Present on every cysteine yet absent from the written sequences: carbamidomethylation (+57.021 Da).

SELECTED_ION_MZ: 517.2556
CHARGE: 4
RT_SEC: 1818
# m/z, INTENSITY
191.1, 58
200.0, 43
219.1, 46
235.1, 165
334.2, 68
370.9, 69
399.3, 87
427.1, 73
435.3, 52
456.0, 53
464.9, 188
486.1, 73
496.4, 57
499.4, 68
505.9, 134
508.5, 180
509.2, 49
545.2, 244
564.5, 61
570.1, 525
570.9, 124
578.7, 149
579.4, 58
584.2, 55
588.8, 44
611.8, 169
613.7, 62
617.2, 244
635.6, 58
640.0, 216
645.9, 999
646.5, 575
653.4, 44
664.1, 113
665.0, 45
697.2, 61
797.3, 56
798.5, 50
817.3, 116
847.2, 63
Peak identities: 370.9 [b(8)++], 399.3 [b(9)++], 464.9 [b(10)++], 570.1 [y(10)++], 579.4 [b(6)-NH3], 635.6 [y(11)++], 640.0 [b(13)++], 645.9 [y(19)+++], 653.4 [b(7)], 664.1 [y(12)++], 797.3 [b(9)]
Call: MPRPGGGSGMPRPNPAMMPK
Probability: 99%
Mods: none; Elemental formula: C86H144N28O23S4; Theoretical neutral mass: 2064.9842 Da; Explained intensity: 43%; Bonds covered: 6 of 19; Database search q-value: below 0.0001; Taxon: Cutibacterium granulosum; Precursor neutral mass: 2064.993 Da

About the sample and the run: Derived from Cutibacterium granulosum DSM 20700. The digesting enzyme was trypsin. Instrument: Orbitrap Fusion Lumos, CID. Expect fragment mass errors of up to 0.5 m/z.